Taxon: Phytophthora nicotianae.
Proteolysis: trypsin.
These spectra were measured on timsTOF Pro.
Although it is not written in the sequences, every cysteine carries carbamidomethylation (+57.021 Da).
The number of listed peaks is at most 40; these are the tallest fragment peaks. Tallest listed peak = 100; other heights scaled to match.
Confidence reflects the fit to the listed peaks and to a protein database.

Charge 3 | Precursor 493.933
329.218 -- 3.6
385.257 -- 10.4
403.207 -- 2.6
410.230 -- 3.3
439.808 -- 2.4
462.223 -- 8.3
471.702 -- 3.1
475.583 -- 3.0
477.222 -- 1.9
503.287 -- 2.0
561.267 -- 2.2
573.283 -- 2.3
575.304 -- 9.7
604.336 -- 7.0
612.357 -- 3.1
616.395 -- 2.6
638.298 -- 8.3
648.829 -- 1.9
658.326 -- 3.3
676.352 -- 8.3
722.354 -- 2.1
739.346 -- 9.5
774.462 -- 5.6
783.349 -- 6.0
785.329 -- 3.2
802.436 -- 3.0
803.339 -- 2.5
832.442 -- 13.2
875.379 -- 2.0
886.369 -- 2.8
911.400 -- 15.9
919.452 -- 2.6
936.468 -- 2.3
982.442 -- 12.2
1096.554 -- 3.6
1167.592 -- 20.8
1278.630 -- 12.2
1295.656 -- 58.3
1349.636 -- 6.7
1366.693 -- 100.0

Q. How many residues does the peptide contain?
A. 12 residues.

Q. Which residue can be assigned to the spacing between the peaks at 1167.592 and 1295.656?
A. Taking the difference yields 128.064, in agreement with glutamine (Q), residue mass 128.059.

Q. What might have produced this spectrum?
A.
#1 IAQANYYRDPLR, 98%

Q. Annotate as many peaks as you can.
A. y11 = 1366.693 | y10 = 1295.656 | y9 = 1167.592 | y10-NH3 = 1278.630 | y3 = 385.257 | y9-H2O++ = 575.304 | y8 = 1096.554 | y6++ = 410.230

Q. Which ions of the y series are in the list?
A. y3, y6, y8, y9, y10 and y11.